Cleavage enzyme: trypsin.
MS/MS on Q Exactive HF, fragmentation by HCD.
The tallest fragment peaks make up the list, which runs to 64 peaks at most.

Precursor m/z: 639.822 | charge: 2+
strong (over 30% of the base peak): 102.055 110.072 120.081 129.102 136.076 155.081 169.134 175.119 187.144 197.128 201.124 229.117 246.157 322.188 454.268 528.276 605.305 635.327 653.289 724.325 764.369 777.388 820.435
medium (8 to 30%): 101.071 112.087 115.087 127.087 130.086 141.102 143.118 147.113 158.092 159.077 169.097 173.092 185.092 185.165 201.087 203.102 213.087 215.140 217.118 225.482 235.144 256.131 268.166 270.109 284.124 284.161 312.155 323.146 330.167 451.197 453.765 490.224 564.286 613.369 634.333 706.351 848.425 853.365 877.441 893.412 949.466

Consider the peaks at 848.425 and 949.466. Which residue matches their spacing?
The difference is 101.041, which corresponds to threonine (T), residue mass 101.048.

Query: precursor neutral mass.
The neutral mass is 1277.629 Da, from (m/z − 1.00728) × 2.

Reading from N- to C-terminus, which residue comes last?
Residue: arginine (R).

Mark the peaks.
* 175.119 = y1 +R
* 322.188 = y2 +F
* 605.305 = y5 +PAD
* 706.351 = y6 +T
* 777.388 = y7 +A
* 848.425 = y8 +A
* 949.466 = y9 +T
* 229.117 = b2 +DL
* 330.167 = b3 +T
* 158.092 = y1-NH3
* 312.155 = b3-H2O
* 201.124 = a2
* 284.124 = internal-PAD
* 112.087 = imm R-NH3
* 120.081 = imm F

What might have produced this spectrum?
DLTTAATPADFR [confident]